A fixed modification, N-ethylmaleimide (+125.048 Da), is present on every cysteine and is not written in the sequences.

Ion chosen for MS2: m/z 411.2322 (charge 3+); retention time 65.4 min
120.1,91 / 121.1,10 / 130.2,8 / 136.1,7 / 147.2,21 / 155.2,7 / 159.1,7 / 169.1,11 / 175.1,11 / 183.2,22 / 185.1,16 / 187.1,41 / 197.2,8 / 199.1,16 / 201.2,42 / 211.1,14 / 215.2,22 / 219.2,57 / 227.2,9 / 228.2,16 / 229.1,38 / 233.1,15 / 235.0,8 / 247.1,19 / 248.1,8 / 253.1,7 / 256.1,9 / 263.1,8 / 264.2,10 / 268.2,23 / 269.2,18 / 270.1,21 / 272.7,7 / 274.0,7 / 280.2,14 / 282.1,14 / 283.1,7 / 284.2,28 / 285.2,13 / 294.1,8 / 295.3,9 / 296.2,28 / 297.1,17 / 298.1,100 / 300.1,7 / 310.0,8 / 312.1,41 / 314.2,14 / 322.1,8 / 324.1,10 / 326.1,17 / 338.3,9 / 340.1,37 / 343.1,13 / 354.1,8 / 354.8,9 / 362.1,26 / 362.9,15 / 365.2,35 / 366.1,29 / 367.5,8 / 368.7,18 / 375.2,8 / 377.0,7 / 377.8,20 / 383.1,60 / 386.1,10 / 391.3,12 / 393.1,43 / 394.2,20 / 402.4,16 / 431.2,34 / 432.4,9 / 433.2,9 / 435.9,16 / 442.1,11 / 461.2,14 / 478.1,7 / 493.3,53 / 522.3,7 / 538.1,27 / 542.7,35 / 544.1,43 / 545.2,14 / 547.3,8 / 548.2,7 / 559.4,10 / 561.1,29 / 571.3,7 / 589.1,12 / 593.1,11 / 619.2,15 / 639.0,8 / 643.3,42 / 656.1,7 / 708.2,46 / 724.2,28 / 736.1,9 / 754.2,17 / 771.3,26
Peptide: FVDVQVIFHK, very high
Molecular formula: C60H90N14O14
Precursor error: -1.1 ppm
Share of listed intensity explained: 29%
Cleavages seen: 9 of 9
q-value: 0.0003
Measured neutral mass: 1230.675 Da
Ion assignments:
- 120.1: imm(F)
- 147.2: y1
- 219.2: a2
- 247.1: b2
- 272.7: y4^2
- 284.2: y2
- 295.3: b5^2
- 322.1: y5^2
- 362.1: b3
- 386.1: y6^2
- 431.2: y3
- 435.9: y7^2
- 461.2: b4
- 493.3: y8^2
- 542.7: y9^2
- 544.1: y4
- 545.2: y4 iso1
- 571.3: b5-18
- 589.1: b5
- 643.3: y5
- 771.3: y6

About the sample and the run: Digestion enzyme: trypsin. How were the spectra acquired? On Orbitrap Fusion Lumos, using HCD. Expect fragment mass errors of up to 0.5 m/z.